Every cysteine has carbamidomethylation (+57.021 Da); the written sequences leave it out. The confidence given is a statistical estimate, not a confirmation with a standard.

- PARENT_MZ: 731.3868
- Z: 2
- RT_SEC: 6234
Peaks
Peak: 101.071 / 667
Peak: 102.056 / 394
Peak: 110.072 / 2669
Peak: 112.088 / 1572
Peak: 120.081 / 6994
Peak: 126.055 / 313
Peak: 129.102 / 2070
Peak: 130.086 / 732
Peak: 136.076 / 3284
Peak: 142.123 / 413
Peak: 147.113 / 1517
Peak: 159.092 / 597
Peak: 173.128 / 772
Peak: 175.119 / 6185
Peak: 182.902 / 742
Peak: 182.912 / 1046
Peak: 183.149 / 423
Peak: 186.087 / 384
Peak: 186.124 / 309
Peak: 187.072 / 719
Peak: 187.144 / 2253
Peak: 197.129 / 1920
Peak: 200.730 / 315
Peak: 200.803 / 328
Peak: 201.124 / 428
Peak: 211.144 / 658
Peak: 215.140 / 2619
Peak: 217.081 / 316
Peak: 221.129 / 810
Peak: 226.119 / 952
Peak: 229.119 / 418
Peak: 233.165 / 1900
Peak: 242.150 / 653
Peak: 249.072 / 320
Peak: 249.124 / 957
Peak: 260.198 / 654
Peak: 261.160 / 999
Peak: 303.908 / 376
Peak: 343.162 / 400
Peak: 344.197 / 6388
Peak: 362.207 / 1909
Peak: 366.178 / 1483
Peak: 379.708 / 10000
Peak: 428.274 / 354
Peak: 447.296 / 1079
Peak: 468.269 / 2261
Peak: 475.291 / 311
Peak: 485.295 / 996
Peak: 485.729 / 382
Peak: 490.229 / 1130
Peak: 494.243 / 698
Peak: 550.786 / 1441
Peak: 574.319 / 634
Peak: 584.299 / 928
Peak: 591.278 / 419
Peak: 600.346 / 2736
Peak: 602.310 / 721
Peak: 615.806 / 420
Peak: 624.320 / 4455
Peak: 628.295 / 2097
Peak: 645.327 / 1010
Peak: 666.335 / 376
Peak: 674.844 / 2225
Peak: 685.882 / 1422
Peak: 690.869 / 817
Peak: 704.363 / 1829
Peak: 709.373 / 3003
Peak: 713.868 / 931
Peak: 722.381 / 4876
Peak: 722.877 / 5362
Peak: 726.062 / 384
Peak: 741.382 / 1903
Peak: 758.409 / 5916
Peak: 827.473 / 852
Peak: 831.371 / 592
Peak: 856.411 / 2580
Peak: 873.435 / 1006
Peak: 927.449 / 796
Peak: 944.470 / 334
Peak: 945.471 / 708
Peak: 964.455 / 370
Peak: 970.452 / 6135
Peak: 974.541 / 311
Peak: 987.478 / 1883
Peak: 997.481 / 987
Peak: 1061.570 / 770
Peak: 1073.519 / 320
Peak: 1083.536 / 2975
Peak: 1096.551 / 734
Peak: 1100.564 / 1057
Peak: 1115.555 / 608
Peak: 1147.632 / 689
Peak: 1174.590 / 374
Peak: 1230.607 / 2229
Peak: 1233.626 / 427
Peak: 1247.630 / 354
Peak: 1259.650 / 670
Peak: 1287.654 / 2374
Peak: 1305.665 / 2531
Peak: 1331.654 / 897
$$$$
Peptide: LTFINDLCGPRR, very high, 99%
Modified residues: only the fixed ones; Formula: C63H104N20O18S; Monoisotopic mass: 1460.7558 Da; Precursor error: +2.2 ppm; Intensity explained: 70%
Fragment assignments: 112.09 [immonium R-NH3], 120.08 [immonium F], 175.12 [y1], 187.14 [a2], 197.13 [b2-H2O], 201.12 [int(DL-CO)], 215.14 [b2], 221.13 [int(TF-CO)], 229.12 [int(DL)], 233.17 [int(FI-CO)], 249.12 [int(TF)], 261.16 [int(FI)], 343.16 [int(IND)], 344.20 [b3-H2O], 362.21 [b3], 379.71 [y6²⁺], 428.27 [y3], 447.30 [a4], 468.27 [y4-NH3], 475.29 [b4], 485.30 [y4], 485.73 [y8-NH3²⁺], 490.23 [int(FIND)], 494.24 [y8²⁺], 550.79 [y9²⁺], 615.81 [y10-NH3²⁺], 624.32 [y10²⁺], 628.30 [y5-NH3], 645.33 [y5], 666.34 [y11-NH3²⁺], 674.84 [y11²⁺], 704.36 [b6], 722.38 [p-H2O²⁺], 722.88 [p-NH3²⁺], 741.38 [y6-NH3], 758.41 [y6], 856.41 [y7-NH3], 873.44 [y7], 970.45 [y8-NH3], 987.48 [y8], 1083.54 [y9-NH3], 1100.56 [y9], 1230.61 [y10-NH3], 1247.63 [y10], 1259.65 [a11], 1287.65 [b11], 1331.65 [y11-NH3]

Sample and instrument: The sample derives from Homo sapiens. Experimental condition: material: stimulated saliva; extract: LysC and trypsin digest; method: nano-LC C18 reversed phase, Q Exactive HF, top12 DDA HCD. The digestion used trypsin. Fragmentation | HCD.